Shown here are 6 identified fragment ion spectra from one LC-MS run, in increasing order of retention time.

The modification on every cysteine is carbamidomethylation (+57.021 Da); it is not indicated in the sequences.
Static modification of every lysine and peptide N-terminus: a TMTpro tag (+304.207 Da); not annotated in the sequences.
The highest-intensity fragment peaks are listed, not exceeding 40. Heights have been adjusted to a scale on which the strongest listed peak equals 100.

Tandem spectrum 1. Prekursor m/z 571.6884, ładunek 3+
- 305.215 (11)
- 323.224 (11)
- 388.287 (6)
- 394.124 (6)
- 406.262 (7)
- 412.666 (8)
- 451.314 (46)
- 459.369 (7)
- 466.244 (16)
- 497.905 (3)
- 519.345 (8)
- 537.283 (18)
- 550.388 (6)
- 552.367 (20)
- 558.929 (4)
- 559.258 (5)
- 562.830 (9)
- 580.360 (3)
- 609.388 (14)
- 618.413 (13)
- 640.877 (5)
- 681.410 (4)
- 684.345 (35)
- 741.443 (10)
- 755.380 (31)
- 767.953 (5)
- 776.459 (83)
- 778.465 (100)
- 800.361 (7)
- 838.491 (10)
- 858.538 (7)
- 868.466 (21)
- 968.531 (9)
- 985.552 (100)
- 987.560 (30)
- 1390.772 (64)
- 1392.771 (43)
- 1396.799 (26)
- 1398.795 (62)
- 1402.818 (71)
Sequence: TLVTRTQGTK
Estimated probability: 90%
Alternative assignments: n/a
Error: -0.5 ppm; Backbone bonds with an ion: 7 of 9
Fragment matches: 305.215 is tag ion, 406.262 is b1, 451.314 is y1, 519.345 is b2, 552.367 is y2, 609.388 is y3, 618.413 is b3, 838.491 is y5, 858.538 is b5-NH3

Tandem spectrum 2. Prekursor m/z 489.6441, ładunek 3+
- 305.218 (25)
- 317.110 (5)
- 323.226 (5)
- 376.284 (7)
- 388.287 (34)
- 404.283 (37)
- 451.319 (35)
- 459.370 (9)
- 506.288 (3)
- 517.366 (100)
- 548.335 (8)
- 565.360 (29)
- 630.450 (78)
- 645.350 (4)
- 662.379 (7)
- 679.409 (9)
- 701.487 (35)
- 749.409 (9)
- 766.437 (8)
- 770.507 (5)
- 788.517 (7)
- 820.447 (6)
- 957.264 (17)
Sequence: VLIASNNK
Estimated probability: 99%
Alternative assignments: n/a
Error: -0.6 ppm; Backbone bonds with an ion: 7 of 7
Fragment matches: 376.284 is a1, 404.283 is b1, 451.319 is y1, 517.366 is b2, 548.335 is y2-NH3, 565.360 is y2, 630.450 is b3, 662.379 is y3-NH3, 679.409 is y3, 701.487 is b4, 749.409 is y4-NH3, 766.437 is y4, 770.507 is b5-H2O, 788.517 is b5, 820.447 is y5-NH3

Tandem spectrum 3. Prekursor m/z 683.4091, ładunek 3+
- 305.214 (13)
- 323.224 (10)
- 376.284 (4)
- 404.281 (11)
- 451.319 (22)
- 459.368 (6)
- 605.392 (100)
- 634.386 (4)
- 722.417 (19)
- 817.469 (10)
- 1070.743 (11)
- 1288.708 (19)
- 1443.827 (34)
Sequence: VMVITRNLPDPGK
Estimated probability: 90%
Alternative assignments: n/a
Error: -2.7 ppm; Backbone bonds with an ion: 5 of 12
Fragment matches: 305.214 is tag ion, 376.284 is a1, 404.281 is b1, 451.319 is y1, 605.392 is y3, 634.386 is b3, 722.417 is b10 2+, 817.469 is y5, 1443.827 is b10

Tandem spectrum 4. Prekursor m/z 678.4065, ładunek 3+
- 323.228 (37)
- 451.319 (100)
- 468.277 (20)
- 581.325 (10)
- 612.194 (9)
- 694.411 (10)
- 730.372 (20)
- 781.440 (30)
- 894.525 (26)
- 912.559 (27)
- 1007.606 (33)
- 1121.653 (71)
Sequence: EFISIINPHNLK
Estimated probability: 99%
Alternative assignments: n/a
Error: +0.5 ppm; Backbone bonds with an ion: 7 of 11
Fragment matches: 451.319 is y1, 581.325 is b2, 694.411 is b3, 781.440 is b4, 894.525 is b5, 912.559 is y5, 1007.606 is b6, 1121.653 is b7

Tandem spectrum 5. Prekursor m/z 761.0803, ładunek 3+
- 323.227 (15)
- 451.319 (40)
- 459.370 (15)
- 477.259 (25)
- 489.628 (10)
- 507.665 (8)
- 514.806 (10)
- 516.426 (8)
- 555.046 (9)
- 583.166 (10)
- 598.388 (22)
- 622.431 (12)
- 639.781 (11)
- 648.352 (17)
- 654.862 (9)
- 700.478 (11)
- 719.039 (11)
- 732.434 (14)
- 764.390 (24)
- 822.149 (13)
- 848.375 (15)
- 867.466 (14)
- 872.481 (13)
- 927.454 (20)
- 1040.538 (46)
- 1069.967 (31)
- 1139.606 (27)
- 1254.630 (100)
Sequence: GDTWYLVDSRWFK
Estimated probability: 99%
Alternative assignments: n/a
Error: +0.1 ppm; Backbone bonds with an ion: 8 of 12
Fragment matches: 451.319 is y1, 477.259 is b2, 598.388 is y2, 764.390 is b4, 927.454 is b5, 1040.538 is b6, 1139.606 is b7, 1254.630 is b8

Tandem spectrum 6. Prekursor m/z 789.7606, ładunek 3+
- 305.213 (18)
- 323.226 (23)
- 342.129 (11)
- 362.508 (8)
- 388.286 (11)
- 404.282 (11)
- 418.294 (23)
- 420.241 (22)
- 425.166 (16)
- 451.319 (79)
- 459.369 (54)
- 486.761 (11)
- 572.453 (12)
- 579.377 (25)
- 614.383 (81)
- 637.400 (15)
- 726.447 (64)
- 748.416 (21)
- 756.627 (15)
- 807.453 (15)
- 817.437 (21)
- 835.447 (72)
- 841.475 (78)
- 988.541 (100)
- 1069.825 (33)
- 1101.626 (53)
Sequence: DLTNSHFFLFDFQK
Estimated probability: 99%
Alternative assignments: n/a
Error: +1.8 ppm; Backbone bonds with an ion: 10 of 13
Fragment matches: 305.213 is tag ion, 420.241 is b1, 451.319 is y1, 486.761 is b6 2+, 579.377 is y2, 726.447 is y3, 748.416 is b4, 807.453 is a5, 817.437 is b5-H2O, 835.447 is b5, 841.475 is y4, 988.541 is y5, 1101.626 is y6

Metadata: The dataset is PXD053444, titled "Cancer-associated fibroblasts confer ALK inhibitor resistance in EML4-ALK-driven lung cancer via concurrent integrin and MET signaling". In terms of species, the sample is from Homo sapiens. Protease: trypsin. Instrument: Q Exactive.